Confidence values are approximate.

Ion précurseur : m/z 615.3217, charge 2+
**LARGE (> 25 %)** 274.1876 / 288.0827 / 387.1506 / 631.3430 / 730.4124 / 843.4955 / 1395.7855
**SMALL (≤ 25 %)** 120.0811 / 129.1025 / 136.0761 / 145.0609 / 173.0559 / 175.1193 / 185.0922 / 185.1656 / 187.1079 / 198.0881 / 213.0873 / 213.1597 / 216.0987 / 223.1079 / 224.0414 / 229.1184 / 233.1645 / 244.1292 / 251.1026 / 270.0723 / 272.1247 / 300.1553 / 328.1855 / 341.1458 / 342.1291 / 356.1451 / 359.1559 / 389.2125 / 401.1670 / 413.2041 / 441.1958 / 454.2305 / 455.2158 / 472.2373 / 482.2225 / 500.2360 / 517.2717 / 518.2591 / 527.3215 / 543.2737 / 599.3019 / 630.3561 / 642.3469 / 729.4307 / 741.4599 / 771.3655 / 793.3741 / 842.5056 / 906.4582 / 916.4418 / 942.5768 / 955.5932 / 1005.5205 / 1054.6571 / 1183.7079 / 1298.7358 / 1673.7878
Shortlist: {"DGDVLVLEN(deam)VR": 0.99}
Calculated monoisotopic mass: 1228.6299 Da | Precursor mass error: -0.9 ppm | Explained intensity: 51% | Cleavages seen: 9 of 10 | Protein: Phosphoglycerate kinase (pgk, P40924) | Taxon: Bacillus subtilis | Measured neutral mass: 1228.629 Da
Identified fragments:
145.0609,a2
173.0559,b2
175.1193,y1
185.1656,int(VL-CO)
213.1597,int(VL)
270.0723,b3-H2O
272.1247,int(GDV)
274.1876,y2
288.0827,b3
328.1855,int(DVL)
359.1559,a4
387.1506,b4
389.2125,y3
472.2373,a5
482.2225,b5-H2O
500.2360,b5
518.2591,y4
599.3019,b6
631.3430,y5
730.4124,y6
843.4955,y7

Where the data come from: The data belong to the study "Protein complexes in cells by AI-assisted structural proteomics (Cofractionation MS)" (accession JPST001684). The sample was prepared from Bacillus subtilis subsp. subtilis str. 168. Recorded for this sample: strain: 168. Digestion enzyme: trypsin. The measurements were made on Q Exactive.